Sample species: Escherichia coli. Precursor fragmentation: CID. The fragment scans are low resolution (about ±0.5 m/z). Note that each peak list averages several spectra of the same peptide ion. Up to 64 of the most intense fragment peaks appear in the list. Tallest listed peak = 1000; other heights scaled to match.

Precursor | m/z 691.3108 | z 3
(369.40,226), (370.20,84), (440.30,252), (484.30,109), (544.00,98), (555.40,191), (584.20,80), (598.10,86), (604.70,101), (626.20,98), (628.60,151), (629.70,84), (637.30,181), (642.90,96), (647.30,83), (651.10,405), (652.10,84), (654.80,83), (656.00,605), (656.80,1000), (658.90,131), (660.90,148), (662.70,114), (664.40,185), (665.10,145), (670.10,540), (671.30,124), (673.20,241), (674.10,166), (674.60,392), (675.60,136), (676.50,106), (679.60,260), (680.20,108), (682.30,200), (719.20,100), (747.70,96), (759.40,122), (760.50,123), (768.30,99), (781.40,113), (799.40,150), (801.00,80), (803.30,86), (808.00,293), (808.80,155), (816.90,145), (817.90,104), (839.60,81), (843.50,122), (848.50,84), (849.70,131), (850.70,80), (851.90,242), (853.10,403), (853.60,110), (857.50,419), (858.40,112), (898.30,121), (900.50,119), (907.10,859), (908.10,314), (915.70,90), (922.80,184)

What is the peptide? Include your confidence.
1. C[Carbamidomethyl]VVVVDHYDWEDDAPPR | 0.99

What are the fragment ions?
369.40 (y3), 440.30 (y4), 555.40 (y5), 637.30 (b10++), 670.10 (y6), 759.40 (b12++), 781.40 (y7-H2O or a7), 799.40 (y7), 808.00 (y13++ or b13-H2O++), 816.90 (b13++), 857.50 (y14++), 907.10 (y15++)

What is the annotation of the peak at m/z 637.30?
The peak at m/z 637.30 comes from b10++, that is, the first 10 residues (CVVVVDHYDW), charge 2+.